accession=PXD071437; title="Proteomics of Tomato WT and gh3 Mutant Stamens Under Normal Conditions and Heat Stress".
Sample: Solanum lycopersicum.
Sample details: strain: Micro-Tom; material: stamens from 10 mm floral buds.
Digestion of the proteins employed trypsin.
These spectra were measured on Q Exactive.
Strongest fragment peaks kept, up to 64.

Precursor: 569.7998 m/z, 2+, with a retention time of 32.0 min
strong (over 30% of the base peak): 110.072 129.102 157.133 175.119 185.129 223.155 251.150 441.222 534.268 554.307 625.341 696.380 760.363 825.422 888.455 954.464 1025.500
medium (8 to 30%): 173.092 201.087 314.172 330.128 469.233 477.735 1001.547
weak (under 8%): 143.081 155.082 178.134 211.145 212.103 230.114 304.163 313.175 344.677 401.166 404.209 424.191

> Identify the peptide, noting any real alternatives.
LAEEAALHER
Reliability: 90%

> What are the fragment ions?
imm(H) (110.072), AA internal (143.081), a2 (157.133), AE-CO internal (173.092), y1 (175.119), b2 (185.129), AE internal (201.087), LH-CO internal (223.155), LH internal (251.150), y2 (304.163), y5^2 (313.175), b3 (314.172), AEE internal (330.128), AEEA internal (401.166), y7-H2O^2 (404.209), y3-NH3 (424.191), y3 (441.222), y8^2 (477.735), y4 (554.307), y5 (625.341), y6 (696.380), y7 (825.422), y8 (954.464), y9 (1025.500)

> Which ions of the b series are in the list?
b2 and b3.

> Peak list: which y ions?
y1, y2, y3, y4, y5, y6, y7, y8 and y9.